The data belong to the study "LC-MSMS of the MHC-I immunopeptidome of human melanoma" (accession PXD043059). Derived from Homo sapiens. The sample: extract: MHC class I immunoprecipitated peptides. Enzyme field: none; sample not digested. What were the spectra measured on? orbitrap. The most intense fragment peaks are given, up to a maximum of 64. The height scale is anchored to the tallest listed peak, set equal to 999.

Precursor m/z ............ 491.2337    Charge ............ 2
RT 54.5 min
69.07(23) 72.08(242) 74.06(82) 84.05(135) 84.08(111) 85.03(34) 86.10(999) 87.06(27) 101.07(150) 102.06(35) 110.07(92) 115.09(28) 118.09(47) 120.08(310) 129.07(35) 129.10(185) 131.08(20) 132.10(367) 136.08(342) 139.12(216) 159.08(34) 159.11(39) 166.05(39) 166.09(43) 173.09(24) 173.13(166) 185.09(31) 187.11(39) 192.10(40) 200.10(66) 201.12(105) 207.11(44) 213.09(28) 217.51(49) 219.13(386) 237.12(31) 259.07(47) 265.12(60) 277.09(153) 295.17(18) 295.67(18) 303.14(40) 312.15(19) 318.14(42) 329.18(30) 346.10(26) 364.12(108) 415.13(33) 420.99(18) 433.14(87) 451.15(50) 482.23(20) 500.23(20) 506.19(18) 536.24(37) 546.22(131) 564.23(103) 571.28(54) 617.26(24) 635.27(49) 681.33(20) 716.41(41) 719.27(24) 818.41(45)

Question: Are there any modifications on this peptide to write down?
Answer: Yes, the peptide is modified: oxidation on M1.

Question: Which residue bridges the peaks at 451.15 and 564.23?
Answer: Observed difference: 113.08. Matching residue: leucine or isoleucine (L/I). Residue mass: 113.08.

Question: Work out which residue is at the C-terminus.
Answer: Leucine or isoleucine, written L/I.

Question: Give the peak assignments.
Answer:
Imm-L/I 86.10
y2 219.13
y1 132.10
b2 277.09
Imm-Q 101.07
Imm-E-18 84.05
b5-18 546.22
b3 364.12
y2-18 201.12
b5 564.23
b4-18 433.14
int(AQ) 200.10
b4 451.15
b6 635.27
b2-18 259.07
a5 536.24
Imm-E 102.06
y3-18 329.18
b2-64 213.09
b3-18 346.10
b6-18 617.26
parent-18^2 482.23

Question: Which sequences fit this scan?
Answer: M[+15.9949]ESSIAQSI
Estimated confidence: 99%
Other candidates: none